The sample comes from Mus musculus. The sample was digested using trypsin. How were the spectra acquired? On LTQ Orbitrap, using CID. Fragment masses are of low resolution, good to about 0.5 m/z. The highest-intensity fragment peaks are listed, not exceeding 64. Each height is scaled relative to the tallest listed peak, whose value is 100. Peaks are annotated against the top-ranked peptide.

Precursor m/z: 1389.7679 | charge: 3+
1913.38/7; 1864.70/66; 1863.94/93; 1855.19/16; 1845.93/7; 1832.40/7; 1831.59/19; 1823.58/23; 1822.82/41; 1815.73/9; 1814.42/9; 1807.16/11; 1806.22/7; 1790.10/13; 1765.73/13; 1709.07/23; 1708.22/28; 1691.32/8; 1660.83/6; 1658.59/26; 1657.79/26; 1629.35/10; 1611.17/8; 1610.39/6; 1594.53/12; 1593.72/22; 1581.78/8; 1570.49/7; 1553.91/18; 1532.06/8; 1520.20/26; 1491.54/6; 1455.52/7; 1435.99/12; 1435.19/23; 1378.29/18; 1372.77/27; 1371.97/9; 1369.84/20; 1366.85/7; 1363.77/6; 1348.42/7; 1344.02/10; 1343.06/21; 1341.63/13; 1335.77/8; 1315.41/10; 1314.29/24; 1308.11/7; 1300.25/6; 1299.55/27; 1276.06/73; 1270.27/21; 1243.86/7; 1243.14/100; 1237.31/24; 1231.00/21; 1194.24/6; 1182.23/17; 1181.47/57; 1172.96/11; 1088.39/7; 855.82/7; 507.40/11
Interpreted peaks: 507.40: y5, 855.82: y16^2, 1088.39: y10, 1172.96: b23^2 or y22-NH3^2, 1181.47: y22^2, 1231.00: y23^2, 1243.14: y36^3, 1276.06: y37^3, 1299.55: b13 or y24^2, 1314.29: y38^3, 1343.06: y25^2, 1378.29: y26^2, 1435.19: y27^2, 1491.54: y28^2, 1520.20: y29^2, 1553.91: y15, 1593.72: y30^2, 1629.35: y31^2, 1657.79: y32^2, 1708.22: y33^2, 1822.82: y17, 1863.94: y36^2, 1913.38: y37^2
Hits: {"QVDVPTLTGAFGILASHVPTLQVLRPGLVVVHTEDGTTTK": "very high, 99%"}
PTMs: none | Molecular formula: C187H308N50O57 | Explained intensity: 56% | Backbone bonds with an ion: 19 of 39 | Source protein: ATP synthase F(1) complex subunit delta, mitochondrial (Atp5f1d, Q9D3D9) | Observed mass: 4166.282 Da